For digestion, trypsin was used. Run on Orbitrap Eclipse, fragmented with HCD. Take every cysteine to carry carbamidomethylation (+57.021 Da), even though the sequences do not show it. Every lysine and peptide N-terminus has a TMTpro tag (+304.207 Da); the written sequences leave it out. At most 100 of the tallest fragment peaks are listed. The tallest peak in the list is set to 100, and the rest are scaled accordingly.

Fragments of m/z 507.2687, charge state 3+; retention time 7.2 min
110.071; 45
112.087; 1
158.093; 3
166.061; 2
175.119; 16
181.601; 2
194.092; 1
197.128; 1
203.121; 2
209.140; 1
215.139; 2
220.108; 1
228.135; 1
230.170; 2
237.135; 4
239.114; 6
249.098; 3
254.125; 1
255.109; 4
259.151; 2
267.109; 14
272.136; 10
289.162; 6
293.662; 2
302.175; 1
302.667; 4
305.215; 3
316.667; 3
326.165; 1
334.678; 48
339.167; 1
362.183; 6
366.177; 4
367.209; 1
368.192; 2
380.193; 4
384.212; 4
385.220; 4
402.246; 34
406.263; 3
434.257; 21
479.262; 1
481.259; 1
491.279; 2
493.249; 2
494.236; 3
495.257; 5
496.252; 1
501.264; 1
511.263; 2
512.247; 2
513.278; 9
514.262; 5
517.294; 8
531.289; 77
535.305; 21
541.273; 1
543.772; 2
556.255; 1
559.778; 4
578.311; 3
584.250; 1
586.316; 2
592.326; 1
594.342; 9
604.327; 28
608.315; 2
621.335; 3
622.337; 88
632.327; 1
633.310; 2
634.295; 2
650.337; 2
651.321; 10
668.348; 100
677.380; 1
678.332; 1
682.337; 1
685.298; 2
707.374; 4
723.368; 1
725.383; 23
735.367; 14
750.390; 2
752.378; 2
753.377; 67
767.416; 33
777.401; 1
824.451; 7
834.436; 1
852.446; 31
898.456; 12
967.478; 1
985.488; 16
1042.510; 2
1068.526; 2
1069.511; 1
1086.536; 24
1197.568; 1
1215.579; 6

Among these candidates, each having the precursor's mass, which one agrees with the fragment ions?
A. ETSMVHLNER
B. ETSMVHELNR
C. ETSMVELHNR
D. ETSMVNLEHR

The peptide is ETSMVHELNR (B).

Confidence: high, 99%
Peak assignments: H immonium (110.071), R-NH3 immonium (112.087), y1-NH3+ (158.093), y1+ (175.119), int(VH-CO) (209.140), int(LN) (228.135), int(VH) (237.135), int(HE-CO) (239.114), int(HE-H2O) (249.098), int(HE) (267.109), y2-NH3+ (272.136), y2+ (289.162), intact tag (305.215), y5-NH3++ (326.165), y5++ (334.678), int(HEL-H2O) (362.183), int(VHE) (366.177), int(HEL) (380.193), y6++ (384.212), y3-NH3+ (385.220), y3+ (402.246), a1+ (406.263), b1+ (434.257), int(VHEL) (479.262), y8++ (493.249), int(HELN) (494.236), b6++ (495.257), parent-H2O+++ (501.264), y4-H2O+ (513.278), y4-NH3+ (514.262), b2-H2O+ (517.294), y4+ (531.289), b2+ (535.305), y9++ (543.772), b7++ (559.778), a3+ (594.342), b3-H2O+ (604.327), b3+ (622.337), y5-H2O+ (650.337), y5-NH3+ (651.321), y5+ (668.348), a4+ (725.383), b4-H2O+ (735.367), y6-NH3+ (750.390), b4+ (753.377), y6+ (767.416), a5+ (824.451), b5-H2O+ (834.436), b5+ (852.446), y7+ (898.456), y8-H2O+ (967.478), y8+ (985.488), y9-H2O+ (1068.526), y9-NH3+ (1069.511), y9+ (1086.536)